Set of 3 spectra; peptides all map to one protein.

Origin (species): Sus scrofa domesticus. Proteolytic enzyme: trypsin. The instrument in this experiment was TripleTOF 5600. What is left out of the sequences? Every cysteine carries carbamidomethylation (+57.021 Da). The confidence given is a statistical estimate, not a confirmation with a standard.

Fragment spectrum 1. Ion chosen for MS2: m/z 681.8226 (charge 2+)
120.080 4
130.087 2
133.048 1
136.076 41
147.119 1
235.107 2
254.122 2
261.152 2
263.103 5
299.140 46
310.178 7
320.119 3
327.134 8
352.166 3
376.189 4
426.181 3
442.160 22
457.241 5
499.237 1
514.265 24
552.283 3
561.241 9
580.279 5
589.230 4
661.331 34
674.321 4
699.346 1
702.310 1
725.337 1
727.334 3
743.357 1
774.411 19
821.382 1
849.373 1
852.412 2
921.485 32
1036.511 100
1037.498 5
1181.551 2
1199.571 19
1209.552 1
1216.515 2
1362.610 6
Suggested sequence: YYDFIFGFYK
Est. probability: 0.99
Marked peaks: 310.178: y2 | 457.241: y3 | 514.265: y4 | 661.331: y5 | 774.411: y6 | 921.485: y7 | 1036.511: y8 | 1199.571: y9 | 327.134: b2 | 442.160: b3 | 589.230: b4 | 702.310: b5 | 849.373: b6 | 1216.515: b9 | 130.087: y1-17 | 1181.551: y9-18 | 299.140: a2 | 674.321: a5 | 821.382: a6 | 235.107: DF-28 internal | 263.103: DF internal | 352.166: FGF internal | 120.080: imm F | 136.076: imm Y

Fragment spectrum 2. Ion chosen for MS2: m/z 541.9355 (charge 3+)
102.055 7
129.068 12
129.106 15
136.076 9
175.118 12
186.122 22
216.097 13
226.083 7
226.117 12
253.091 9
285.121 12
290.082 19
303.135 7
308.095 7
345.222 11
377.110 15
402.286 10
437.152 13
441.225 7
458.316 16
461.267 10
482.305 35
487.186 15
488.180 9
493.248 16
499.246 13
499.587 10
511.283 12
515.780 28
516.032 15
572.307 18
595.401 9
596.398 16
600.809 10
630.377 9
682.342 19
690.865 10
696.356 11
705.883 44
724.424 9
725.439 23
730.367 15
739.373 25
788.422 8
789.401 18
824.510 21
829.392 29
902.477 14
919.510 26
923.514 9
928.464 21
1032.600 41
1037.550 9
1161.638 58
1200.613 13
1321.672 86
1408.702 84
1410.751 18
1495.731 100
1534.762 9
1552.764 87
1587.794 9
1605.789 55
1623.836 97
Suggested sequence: AGSSCEILQEAFRR
Est. probability: 0.99
Marked peaks: 175.118: y1 | 919.510: y7 | 1032.600: y8 | 1161.638: y9 | 1321.672: y10 | 1408.702: y11 | 1495.731: y12 | 499.246: y12^3 | 1552.764: y13 | 129.068: b2 | 216.097: b3 | 303.135: b4 | 461.267: y3-17 | 788.422: y6-18 | 789.401: y6-17 | 902.477: y7-17 | 572.307: y9-18^2 | 739.373: y12-18^2 | 1534.762: y13-18 | 285.121: b4-18 | 290.082: CE internal | 377.110: SCE internal | 102.055: imm E

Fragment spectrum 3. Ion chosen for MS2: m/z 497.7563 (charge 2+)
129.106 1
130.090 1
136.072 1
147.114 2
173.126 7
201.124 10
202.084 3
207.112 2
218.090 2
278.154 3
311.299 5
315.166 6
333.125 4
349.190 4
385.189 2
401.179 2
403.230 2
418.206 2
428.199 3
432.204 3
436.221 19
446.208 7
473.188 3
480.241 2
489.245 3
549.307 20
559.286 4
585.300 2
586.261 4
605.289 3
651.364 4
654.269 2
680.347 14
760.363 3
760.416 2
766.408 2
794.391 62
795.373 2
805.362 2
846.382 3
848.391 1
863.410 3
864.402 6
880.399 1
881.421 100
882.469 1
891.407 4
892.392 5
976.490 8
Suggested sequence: ISNMISAMK
Est. probability: 0.99
Marked peaks: 147.114: y1 | 278.154: y2 | 349.190: y3 | 436.221: y4 | 549.307: y5 | 680.347: y6 | 794.391: y7 | 881.421: y8 | 201.124: b2 | 315.166: b3 | 446.208: b4 | 559.286: b5 | 863.410: y8-18 | 864.402: y8-17 | 428.199: b4-18 | 173.126: a2 | 489.245: p-17^2 | 202.084: SN internal | 333.125: SNM internal

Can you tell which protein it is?
Beta-hexosaminidase subunit beta (HEXB, Q29548).

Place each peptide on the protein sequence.
AGSSCEILQEAFRR (63-76), YYDFIFGFYK (77-86), ISNMISAMK (365-373).

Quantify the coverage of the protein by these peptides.
6% coverage, from 33 of 531 residues.